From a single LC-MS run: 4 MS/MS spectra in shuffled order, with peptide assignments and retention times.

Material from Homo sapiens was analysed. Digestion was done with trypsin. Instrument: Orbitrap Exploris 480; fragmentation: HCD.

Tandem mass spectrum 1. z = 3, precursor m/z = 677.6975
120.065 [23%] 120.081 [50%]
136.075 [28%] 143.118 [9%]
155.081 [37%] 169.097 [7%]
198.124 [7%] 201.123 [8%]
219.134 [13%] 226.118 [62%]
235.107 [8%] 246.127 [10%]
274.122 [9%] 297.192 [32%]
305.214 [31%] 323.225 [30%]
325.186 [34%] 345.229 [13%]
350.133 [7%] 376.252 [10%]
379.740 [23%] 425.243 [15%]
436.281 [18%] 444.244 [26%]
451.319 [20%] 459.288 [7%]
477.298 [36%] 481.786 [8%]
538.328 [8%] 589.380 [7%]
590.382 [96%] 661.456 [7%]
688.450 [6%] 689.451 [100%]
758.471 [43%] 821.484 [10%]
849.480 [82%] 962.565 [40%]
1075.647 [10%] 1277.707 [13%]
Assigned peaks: 689.451 b4+, 590.382 b3+, 849.480 b5+, 226.118 internal-PGA, 120.081 immonium F, 962.565 b6+, 155.081 internal-PG, 477.298 b2+, 325.186 internal-PGAV, 305.214 intact tag, 136.075 immonium Y, 444.244 y5+, 120.065 y1+, 219.134 y2+, 1277.707 b9+, 821.484 a5+, 376.252 b1+, 1075.647 b7+, 246.127 internal-C(cam)L-CO, 274.122 internal-C(cam)L, 201.123 y2-H2O+, 661.456 a4+, 350.133 internal-SDF, 459.288 b2-H2O+
Suggested sequence: (tmtpro)-ATLVC(cam)LISDFYPGAVT
Match confidence: high, 99%
Retention time: 107.8 min

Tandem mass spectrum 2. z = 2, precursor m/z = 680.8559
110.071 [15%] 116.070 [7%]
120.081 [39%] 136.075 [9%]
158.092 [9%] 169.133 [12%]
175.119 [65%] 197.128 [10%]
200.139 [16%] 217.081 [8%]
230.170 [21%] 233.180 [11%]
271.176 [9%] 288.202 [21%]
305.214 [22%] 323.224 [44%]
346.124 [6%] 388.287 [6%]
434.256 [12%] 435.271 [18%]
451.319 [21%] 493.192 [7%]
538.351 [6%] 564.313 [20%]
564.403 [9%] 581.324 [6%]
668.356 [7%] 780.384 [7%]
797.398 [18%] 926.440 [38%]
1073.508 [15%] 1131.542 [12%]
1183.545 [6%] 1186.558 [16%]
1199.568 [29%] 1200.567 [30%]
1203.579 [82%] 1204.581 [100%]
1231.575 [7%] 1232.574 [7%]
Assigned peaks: 175.119 y1+, 120.081 immonium F, 926.440 b5+, 305.214 intact tag, 288.202 y2+, 564.313 y4+, 435.271 y3+, 797.398 b4+, 1073.508 b6+, 434.256 b1+, 158.092 y1-NH3+, 271.176 y2-NH3+, 668.356 b3+, 493.192 internal-FSEQ(deam), 780.384 y6+, 346.124 internal-SEQ(deam), 581.324 b2+
Suggested sequence: (tmtpro)-EFSEQ(deam)FIR
Match confidence: high, 99%
Retention time: 73.7 min

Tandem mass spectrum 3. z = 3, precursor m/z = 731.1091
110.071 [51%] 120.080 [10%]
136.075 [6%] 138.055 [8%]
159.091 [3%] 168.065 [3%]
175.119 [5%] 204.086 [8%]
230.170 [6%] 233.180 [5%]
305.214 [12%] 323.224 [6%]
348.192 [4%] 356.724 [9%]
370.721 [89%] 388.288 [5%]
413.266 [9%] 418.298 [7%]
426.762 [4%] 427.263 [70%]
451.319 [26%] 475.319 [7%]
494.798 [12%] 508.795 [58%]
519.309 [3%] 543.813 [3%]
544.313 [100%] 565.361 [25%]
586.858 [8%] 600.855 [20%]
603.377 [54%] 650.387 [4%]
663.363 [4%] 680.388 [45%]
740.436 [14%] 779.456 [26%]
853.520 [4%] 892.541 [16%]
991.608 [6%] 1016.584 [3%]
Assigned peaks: 544.313 b7++, 370.721 b4++, 427.263 b5++, 508.795 b6++, 603.377 b3+, 110.071 immonium H, 680.388 y3+, 451.319 y1+, 779.456 y4+, 565.361 y2+, 600.855 b8++, 892.541 y5+, 740.436 b4+, 305.214 intact tag, 475.319 b2+, 136.075 immonium Y, 991.608 y6+, 650.387 b9++, 663.363 y3-NH3+, 853.520 b5+, 348.192 internal-LYA, 1016.584 b6+
Suggested sequence: (tmtpro)-GLQHLYALVLVN(deam)NK(tmtpro)
Match confidence: high, 98%
Retention time: 93.6 min

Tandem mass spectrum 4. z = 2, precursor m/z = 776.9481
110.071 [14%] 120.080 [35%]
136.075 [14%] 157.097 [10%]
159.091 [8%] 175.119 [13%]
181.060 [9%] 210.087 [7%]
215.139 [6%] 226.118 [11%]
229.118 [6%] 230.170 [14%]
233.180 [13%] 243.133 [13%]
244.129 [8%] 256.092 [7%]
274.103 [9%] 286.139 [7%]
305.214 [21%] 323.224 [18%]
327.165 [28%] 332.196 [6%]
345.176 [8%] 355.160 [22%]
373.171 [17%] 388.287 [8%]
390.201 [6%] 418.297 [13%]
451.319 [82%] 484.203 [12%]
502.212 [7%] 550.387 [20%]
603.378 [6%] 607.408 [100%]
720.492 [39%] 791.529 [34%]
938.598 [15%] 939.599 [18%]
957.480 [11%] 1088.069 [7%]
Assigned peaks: 607.408 y3+, 451.319 y1+, 720.492 y4+, 120.080 immonium F, 791.529 y5+, 355.160 b4-H2O+, 305.214 intact tag, 550.387 y2+, 373.171 b4+, 938.598 y6+, 243.133 internal-EL, 484.203 b5-H2O+, 226.118 internal-SGV-H2O, 157.097 internal-GV, 274.103 b3+, 244.129 internal-SGV, 345.176 a4+, 256.092 b3-H2O+, 502.212 b5+, 286.139 internal-GVE, 229.118 internal-VE, 215.139 internal-EL-CO, 332.196 internal-LFA, 390.201 internal-ELF
Suggested sequence: ESGVELFAIGVK(tmtpro)
Match confidence: high, 99%
Retention time: 92.7 min